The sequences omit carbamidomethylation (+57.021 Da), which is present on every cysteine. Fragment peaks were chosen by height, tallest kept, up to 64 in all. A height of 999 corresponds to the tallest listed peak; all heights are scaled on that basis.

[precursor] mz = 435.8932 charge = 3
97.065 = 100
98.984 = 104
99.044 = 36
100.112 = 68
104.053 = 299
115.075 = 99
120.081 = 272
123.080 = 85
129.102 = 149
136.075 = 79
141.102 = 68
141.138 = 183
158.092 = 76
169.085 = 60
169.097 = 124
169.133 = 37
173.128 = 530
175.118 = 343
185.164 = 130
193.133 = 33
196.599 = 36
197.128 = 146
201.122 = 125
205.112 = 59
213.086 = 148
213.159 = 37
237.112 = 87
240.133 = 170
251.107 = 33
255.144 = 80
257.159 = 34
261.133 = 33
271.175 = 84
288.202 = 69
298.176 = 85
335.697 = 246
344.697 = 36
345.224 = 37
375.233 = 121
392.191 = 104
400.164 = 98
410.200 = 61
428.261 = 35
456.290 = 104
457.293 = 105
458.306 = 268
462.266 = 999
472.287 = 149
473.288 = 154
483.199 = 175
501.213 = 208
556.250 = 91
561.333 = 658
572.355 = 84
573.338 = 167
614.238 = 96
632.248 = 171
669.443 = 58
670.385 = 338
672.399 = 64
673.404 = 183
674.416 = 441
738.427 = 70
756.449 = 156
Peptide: PAACTMLVSSLR (0.99)
Mods: only the fixed ones; Formula: C54H96N16O17S2; Calculated monoisotopic mass: 1304.6581 Da; Cleavages seen: 10 of 11
Marked peaks:
imm(M): 104.053
a(2): 141.102
y(1)-NH3: 158.092
b(2): 169.097
internal-SL-CO: 173.128
y(1): 175.118
internal-LV-CO: 185.164
internal-SL: 201.122
internal-LV: 213.159
b(3): 240.133
y(2)-NH3: 271.175
y(2): 288.202
y(3): 375.233
b(4): 400.164
y(4): 462.266
b(5)-H2O: 483.199
b(5): 501.213
y(5): 561.333
b(6)-H2O: 614.238
b(6): 632.248
y(6): 674.416

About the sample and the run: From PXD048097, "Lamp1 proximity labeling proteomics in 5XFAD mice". The sample analysed here came from Mus musculus. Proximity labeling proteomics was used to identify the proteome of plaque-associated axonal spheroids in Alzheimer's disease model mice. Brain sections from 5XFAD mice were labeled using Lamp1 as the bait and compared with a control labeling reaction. Peptides were generated by digestion with trypsin. Fragmentation was carried out by HCD, with Q Exactive as the instrument.